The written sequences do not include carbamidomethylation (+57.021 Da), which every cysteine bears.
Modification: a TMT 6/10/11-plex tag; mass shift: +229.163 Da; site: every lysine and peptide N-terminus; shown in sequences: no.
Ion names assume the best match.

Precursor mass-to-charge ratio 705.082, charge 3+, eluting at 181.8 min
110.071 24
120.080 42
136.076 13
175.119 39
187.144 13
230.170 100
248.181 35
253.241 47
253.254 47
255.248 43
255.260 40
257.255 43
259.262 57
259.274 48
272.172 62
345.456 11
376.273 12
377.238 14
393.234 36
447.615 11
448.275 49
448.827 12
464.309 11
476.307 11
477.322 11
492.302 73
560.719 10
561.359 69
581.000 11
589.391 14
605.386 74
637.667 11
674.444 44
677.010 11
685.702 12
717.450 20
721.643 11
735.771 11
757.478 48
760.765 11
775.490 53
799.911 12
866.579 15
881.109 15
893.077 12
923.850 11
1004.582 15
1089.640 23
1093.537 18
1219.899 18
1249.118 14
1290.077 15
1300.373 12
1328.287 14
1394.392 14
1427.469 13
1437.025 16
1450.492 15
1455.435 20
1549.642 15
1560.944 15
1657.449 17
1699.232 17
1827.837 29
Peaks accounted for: y1 376.273, y2 477.322, b2 448.275, b3 561.359, b4 674.444, b5 775.490, b8 1089.640, b5-H2O 757.478, imm F 120.080, cleaved tag 230.170
Ranked matches:
1. AFIITINSFGTELTK	0.98
Cleavages seen: 7 of 14; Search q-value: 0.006; From protein: V-type proton ATPase subunit (MGAL_10B042945, A0A8B6G7D2); Location: 220-234; Observed mass: 2112.224 Da; Order not shown by the fragments: A1-F2, I6-S8, F9-L13

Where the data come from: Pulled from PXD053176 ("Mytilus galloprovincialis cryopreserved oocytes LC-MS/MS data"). The sample is from Mytilus galloprovincialis. The sample: material: oocytes; multiplexed conditions: seawater control, DMSO 1.5 M, ethylene glycol 1.5 M, each cryoprotectant with flash freezing or monitored slow freezing; fraction: 8. Digested with trypsin. These spectra were measured on LTQ Orbitrap Elite.